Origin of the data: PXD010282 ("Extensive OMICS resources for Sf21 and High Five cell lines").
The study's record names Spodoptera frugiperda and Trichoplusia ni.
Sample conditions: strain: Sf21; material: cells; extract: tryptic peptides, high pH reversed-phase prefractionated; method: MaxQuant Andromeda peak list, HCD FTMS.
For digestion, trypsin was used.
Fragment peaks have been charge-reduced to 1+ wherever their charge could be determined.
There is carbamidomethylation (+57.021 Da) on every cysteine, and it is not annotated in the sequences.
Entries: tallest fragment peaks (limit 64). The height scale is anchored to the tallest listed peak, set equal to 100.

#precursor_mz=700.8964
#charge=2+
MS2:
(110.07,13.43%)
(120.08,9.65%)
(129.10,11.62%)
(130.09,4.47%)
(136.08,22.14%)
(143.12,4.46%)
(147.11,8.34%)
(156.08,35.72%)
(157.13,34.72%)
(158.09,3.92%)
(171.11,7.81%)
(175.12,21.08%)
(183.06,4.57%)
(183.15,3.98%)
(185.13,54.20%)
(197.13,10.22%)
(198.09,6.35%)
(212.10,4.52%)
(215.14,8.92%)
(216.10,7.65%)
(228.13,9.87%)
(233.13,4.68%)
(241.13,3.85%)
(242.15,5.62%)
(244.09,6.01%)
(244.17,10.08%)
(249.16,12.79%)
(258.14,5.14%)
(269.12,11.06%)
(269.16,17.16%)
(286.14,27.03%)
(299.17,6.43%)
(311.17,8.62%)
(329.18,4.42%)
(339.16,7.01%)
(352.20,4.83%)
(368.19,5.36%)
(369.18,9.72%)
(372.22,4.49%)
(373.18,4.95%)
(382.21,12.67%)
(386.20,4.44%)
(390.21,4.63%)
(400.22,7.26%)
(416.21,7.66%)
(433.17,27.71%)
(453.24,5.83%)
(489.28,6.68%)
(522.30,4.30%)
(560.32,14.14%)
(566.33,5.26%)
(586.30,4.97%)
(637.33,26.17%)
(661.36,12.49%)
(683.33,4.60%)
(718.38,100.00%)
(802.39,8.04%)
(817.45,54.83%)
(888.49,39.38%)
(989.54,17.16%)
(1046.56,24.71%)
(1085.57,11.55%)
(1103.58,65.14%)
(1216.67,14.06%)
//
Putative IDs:
- LALGGTAVGTGLNTR [99%]
Elemental formula: C59H105N19O20 | Mass error: -0.1 ppm | Matched intensity: 59% | Cleavages seen: 11 of 14 | Observed mass: 1399.778 Da
Fragment matches: int. LG-CO at 143.12, a2 at 157.13, y1-NH3 at 158.09, int. LG at 171.11, y1 at 175.12, b2 at 185.13, int. NT-H2O at 198.09, int. NT at 216.10, int. LN at 228.13, int. ALG at 242.15, int. ALGG at 299.17, int. LNT-H2O at 311.17, int. LNT at 329.18, y3-NH3 at 373.18, int. TGLN at 386.20, y3 at 390.21, y5 at 560.32, b7-H2O at 566.33, y6 at 661.36, y7 at 718.38, y8 at 817.45, y9 at 888.49, y10 at 989.54, y11 at 1046.56, y12-H2O at 1085.57, y12 at 1103.58, y13 at 1216.67